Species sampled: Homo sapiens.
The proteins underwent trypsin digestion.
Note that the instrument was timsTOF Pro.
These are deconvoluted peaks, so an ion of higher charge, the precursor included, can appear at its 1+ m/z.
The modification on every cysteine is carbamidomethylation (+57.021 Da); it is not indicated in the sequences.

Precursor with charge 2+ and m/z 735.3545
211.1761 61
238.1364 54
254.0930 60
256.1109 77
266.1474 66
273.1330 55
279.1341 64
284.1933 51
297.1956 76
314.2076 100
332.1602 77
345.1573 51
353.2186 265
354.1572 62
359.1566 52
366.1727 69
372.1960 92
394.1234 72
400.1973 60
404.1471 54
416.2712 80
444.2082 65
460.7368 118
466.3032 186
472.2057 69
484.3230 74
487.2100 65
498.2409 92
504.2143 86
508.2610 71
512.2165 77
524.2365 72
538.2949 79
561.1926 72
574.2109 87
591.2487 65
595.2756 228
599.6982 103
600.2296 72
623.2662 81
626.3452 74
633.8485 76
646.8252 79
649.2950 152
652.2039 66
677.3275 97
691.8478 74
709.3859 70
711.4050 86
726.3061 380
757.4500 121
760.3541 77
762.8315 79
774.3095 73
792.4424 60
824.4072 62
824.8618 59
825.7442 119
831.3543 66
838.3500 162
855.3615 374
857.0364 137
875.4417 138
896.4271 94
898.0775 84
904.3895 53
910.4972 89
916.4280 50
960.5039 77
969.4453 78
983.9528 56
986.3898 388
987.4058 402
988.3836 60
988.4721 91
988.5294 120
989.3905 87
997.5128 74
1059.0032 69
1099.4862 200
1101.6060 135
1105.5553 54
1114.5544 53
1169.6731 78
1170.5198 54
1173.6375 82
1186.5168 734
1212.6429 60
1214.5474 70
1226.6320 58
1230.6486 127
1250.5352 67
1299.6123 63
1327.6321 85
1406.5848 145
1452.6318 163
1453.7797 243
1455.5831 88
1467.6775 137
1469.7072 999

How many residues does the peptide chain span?
13 residues in total.

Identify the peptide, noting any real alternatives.
AVISLMEMGFDEK, probability 99%

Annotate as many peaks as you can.
internal-ISL at 314.2076, b4-H2O at 353.2186, b5-H2O at 466.3032, y5 at 595.2756, y7 at 855.3615, b8 at 875.4417, y9 at 1099.4862, y10 at 1186.5168, y11 at 1299.6123, p at 1469.7072

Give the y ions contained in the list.
y5, y7, y9, y10 and y11.